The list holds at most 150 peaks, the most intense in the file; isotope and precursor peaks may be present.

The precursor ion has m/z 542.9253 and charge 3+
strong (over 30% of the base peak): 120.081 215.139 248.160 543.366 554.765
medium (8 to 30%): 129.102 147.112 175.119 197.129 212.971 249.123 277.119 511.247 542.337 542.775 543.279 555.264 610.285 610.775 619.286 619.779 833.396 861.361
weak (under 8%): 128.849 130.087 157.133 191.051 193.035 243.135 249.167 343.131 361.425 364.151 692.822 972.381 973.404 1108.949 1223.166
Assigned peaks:
147.11  y1+ +K
248.16  y2+ +T
833.40  y7+
511.25  y9++ +ST
554.77  y10++ +S
619.29  y11++ +E
692.82  y12++ +F
243.14  b2+ +EL
129.10  y1-H2O+
130.09  y1-NH3+
610.29  y11-H2O++
610.78  y11-NH3++
215.14  a2+
249.12  int. FE-CO
277.12  int. FE
364.15  int. FES
120.08  imm F
555.26  y10++ M+1
Top candidate: ELFESSTNNNKDTK
Confidence: 0.99
Mods: none
Theoretical neutral mass: 1625.7533 Da
Precursor mass error: +0.5 ppm
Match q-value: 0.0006
From protein: Unconventional myosin-VI (MYO6, E1BPK6)
Organism: Bos taurus
Residues the ladder does not order: E1-L2, S6-T7, N8-D12

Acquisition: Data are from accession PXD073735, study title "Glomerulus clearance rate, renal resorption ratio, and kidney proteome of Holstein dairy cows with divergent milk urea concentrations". Origin (species): Bos taurus. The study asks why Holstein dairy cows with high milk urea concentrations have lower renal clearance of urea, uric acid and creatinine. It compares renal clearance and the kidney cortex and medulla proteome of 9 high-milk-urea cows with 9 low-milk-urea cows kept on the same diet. Recorded for this sample: strain: German Holstein; material: kidney cortex and medulla; medium: total mixed ration, 15% crude protein. For digestion, trypsin was used. Note that the instrument was Q Exactive HF.